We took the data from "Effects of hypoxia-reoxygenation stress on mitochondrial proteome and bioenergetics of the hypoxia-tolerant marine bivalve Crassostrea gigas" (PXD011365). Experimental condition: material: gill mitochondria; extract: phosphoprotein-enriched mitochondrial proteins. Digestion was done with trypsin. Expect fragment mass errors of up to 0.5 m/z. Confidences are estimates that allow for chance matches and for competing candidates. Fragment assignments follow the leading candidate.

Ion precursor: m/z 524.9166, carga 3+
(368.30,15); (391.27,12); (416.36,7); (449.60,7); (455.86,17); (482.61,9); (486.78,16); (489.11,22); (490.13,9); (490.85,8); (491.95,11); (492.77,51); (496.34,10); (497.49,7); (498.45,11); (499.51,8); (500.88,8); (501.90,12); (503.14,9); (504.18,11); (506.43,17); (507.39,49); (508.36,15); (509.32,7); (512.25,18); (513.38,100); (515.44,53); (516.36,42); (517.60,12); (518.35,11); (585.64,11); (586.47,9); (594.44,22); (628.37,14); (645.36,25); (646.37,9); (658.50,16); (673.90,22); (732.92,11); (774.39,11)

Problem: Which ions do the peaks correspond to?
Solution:
416.36 y3
507.39 y8-H2O²⁺
594.44 y9²⁺
645.36 y5
646.37 y5 13C
658.50 y10²⁺
774.39 y6

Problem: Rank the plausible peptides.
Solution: EQQRQEENDQLR
Chance of being right: 98%

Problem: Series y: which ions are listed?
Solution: y3, y5, y6, y9 and y10.

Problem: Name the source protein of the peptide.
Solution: Spectrin alpha chain (CGI_10025721, K1R401), residues 2205 to 2216 (shared; other genes: 5).